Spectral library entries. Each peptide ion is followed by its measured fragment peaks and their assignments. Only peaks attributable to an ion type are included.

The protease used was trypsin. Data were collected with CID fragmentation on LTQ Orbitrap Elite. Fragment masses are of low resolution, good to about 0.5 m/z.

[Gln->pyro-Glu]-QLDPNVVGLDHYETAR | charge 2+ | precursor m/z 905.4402
(347.20,0.019) = y3
(476.30,0.035) = y4
(551.24,0.073) = b5
(552.23,0.018) = b5 isotope
(630.39,0.035) = y11^2
(639.31,0.059) = y5
(650.32,0.321) = b6
(651.38,0.067) = b6 isotope
(727.16,0.126) = y13-H2O^2
(736.02,1.000) = y13^2
(749.34,0.037) = b7
(776.40,0.161) = y6
(777.47,0.025) = y6 isotope
(806.42,0.025) = b8
(891.43,0.169) = y7
(892.35,0.041) = y7 isotope
(1004.53,0.068) = y8
(1043.58,0.026) = y9-H2O
(1061.52,0.551) = y9
(1062.52,0.179) = y9 isotope
(1142.52,0.024) = y10-H2O
(1160.57,0.374) = y10
(1161.54,0.117) = y10 isotope
(1171.70,0.029) = b11
(1172.70,0.017) = b11 isotope
(1259.65,0.036) = y11
(1334.72,0.022) = b12
(1463.61,0.026) = b13
Reliability: secure